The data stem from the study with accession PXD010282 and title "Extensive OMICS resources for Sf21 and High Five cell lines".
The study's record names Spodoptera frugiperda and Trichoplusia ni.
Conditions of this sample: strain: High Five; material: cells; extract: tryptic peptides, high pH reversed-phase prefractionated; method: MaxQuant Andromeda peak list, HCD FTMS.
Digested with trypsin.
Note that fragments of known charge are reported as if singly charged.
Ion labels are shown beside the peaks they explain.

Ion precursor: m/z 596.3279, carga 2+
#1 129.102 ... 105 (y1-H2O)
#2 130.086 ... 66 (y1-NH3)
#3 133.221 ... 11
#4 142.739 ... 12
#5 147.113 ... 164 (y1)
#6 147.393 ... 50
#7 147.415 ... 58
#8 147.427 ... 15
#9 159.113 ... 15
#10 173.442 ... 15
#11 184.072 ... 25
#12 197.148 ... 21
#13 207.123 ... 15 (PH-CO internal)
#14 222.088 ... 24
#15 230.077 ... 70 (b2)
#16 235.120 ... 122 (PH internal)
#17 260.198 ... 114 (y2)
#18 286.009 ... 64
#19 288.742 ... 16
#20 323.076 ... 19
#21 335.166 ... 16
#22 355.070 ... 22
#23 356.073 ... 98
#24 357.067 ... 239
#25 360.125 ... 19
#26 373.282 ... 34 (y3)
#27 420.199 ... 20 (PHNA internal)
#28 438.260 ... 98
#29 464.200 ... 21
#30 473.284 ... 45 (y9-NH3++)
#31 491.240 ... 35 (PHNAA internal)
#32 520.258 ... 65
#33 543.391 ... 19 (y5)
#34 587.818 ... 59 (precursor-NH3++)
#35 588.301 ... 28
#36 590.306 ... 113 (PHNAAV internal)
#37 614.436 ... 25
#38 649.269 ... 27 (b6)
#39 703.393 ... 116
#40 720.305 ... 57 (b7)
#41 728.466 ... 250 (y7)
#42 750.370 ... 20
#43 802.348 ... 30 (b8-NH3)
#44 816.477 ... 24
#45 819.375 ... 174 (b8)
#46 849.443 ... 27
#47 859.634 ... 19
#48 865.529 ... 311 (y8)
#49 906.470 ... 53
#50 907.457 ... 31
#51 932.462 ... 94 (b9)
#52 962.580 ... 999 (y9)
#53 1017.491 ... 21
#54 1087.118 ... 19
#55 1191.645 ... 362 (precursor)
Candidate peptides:
1. NDPHNAAVLLK, very high, 99%
Mods: none | Molecular formula: C52H86N16O16 | Calculated mass: 1190.6408 Da | Explained intensity: 72% | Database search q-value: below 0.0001 | Order not shown by the fragments: N1-D2, N5-A6